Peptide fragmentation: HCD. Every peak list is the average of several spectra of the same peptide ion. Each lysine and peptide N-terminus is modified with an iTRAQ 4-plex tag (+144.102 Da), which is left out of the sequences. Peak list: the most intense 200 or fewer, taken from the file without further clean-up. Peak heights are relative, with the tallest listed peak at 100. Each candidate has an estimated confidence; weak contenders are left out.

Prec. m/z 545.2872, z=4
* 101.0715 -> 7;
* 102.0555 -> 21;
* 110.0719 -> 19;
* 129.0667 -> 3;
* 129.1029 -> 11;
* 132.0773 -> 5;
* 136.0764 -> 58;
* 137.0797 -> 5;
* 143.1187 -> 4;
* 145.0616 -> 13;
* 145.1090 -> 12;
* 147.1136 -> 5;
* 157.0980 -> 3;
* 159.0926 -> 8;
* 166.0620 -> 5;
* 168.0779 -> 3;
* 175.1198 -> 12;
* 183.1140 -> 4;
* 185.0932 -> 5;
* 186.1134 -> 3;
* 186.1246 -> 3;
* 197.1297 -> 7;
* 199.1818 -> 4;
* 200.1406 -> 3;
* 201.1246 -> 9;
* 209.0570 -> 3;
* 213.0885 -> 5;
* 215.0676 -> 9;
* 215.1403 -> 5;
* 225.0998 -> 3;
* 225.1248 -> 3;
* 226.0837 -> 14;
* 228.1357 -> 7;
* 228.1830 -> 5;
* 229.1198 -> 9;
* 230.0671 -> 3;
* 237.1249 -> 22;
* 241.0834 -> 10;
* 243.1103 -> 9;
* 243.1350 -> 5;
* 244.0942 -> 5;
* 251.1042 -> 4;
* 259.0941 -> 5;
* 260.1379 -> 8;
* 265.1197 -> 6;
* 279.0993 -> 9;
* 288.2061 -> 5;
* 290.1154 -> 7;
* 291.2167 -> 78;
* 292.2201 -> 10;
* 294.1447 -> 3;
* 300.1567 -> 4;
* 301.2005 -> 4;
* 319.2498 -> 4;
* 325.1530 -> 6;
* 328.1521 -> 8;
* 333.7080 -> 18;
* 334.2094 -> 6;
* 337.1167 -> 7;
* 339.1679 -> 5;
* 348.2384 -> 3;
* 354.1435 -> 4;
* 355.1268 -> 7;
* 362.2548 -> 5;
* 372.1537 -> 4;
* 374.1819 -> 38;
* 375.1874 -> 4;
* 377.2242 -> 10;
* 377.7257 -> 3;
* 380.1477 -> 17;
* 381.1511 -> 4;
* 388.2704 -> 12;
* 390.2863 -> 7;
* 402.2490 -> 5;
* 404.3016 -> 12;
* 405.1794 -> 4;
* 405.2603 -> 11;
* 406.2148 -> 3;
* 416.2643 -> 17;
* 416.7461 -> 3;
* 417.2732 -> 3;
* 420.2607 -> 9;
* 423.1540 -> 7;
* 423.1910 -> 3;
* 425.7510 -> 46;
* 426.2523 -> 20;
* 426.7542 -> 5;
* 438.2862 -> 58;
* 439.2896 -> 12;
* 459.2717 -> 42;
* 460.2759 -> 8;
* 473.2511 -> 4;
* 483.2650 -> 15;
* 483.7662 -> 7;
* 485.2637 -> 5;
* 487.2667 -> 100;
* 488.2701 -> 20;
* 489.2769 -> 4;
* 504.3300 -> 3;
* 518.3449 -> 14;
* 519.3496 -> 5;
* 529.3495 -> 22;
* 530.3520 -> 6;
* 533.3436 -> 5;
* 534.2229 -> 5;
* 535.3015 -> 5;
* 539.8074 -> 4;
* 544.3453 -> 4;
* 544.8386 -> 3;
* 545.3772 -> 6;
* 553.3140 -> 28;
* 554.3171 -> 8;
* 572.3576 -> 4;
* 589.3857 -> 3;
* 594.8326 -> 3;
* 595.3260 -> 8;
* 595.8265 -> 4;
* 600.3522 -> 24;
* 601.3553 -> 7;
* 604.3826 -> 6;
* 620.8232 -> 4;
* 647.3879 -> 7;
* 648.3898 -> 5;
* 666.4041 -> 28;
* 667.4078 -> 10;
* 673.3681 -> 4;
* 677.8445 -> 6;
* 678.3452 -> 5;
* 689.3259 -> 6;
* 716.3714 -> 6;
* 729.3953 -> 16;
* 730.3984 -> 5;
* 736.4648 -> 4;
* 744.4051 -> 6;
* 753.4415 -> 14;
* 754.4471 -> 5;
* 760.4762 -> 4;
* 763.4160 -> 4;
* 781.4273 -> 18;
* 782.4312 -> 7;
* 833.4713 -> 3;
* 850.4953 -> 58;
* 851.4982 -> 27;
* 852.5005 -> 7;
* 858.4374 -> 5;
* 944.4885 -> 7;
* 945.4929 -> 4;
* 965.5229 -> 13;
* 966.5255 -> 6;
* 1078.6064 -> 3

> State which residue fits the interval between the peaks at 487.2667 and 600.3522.
The two peaks differ by 113.0855; this matches leucine or isoleucine (L/I), residue mass 113.0841.

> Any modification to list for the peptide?
No, there is none to report.

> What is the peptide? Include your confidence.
{"DNLIEENQIDPSHIQLR": "firm, 99%"}

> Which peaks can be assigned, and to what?
Q immonium = 101.0715; E immonium = 102.0555; H immonium = 110.0719; whole tag = 145.1090; internal-PS-CO = 157.0980; y1 = 175.1198; internal-PS = 185.0932; internal-NL-CO = 200.1406; internal-ID-CO = 201.1246; internal-DP = 213.0885; internal-IE-CO = 215.1403; internal-SH = 225.0998; internal-IE-H2O = 225.1248; internal-EN-H2O = 226.0837; internal-NL = 228.1357; internal-ID = 229.1198; internal-EE-H2O = 241.0834; internal-NQ = 243.1103; internal-IE = 243.1350; internal-EN = 244.0942; internal-EE = 259.0941; b1 = 260.1379; y2 = 288.2061; y5++ = 333.7080; y5++ 13C = 334.2094; internal-ENQ-H2O = 354.1435; internal-ENQ = 372.1537; b2 = 374.1819; b2 13C = 375.1874; y6++ = 377.2242; y6++ 13C = 377.7257; y3 = 416.2643; y7-H2O++ = 416.7461; y3 13C = 417.2732; y7++ = 425.7510; y7++ 13C = 426.2523; y7++ 13C2 = 426.7542; a3 = 459.2717; a3 13C = 460.2759; y8++ = 483.2650; y8++ 13C = 483.7662; internal-LIEE = 485.2637; b3 = 487.2667; b3 13C = 488.2701; b3 13C2 = 489.2769; y4 = 529.3495; y4 13C = 530.3520; y9++ = 539.8074; a4 = 572.3576; y10-H2O++ = 594.8326; y10-NH3++ = 595.3260; y10-NH3++ 13C = 595.8265; b4 = 600.3522; b4 13C = 601.3553; y5 = 666.4041; y5 13C = 667.4078; y12-H2O++ = 716.3714; b5 = 729.3953; b5 13C = 730.3984; y6 = 753.4415; y6 13C = 754.4471; y7-NH3 = 833.4713; y7 = 850.4953; y7 13C = 851.4982; y7 13C2 = 852.5005; b6 = 858.4374; y8 = 965.5229; y8 13C = 966.5255; y9 = 1078.6064

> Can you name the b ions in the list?
b1, b2, b3, b4, b5 and b6.